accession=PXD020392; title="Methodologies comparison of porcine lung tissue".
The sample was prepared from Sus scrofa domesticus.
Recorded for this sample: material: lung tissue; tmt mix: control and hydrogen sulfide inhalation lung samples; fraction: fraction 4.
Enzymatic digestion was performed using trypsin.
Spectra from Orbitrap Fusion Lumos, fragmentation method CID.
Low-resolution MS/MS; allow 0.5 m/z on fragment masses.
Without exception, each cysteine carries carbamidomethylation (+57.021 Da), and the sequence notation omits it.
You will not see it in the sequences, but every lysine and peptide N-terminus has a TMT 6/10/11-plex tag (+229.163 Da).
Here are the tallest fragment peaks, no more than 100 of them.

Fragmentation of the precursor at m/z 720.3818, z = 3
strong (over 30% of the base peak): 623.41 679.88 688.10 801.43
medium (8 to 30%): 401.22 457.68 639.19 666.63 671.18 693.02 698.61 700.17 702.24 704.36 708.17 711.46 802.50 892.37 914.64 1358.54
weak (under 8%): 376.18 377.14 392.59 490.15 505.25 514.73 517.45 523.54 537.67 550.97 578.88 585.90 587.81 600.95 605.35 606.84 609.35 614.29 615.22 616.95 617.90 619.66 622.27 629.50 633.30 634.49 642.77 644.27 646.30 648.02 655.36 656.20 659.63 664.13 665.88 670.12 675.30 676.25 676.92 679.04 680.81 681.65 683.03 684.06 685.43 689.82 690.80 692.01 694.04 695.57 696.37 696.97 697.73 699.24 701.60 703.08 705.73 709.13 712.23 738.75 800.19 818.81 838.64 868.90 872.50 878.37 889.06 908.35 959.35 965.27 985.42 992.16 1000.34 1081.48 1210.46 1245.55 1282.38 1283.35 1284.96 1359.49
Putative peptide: EEASQGQSQALPAQEK [high, 99%]
Modified residues: only the fixed ones
Elemental formula: C85[13C]8H153N23[15N]2O33
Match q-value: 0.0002
Ion assignments: 376.18 y1+; 377.14 y1+ iso1; 401.22 y5++; 457.68 y6++; 505.25 y2+; 623.41 b10++; 633.30 y3+; 634.49 y3+ iso1; 646.30 b4+; 679.88 b11++; 704.36 y4+; 801.43 y5+; 802.50 y5+ iso1; 914.64 y6+; 959.35 b7+; 1245.55 b10+; 1358.54 b11+; 1359.49 b11+ iso1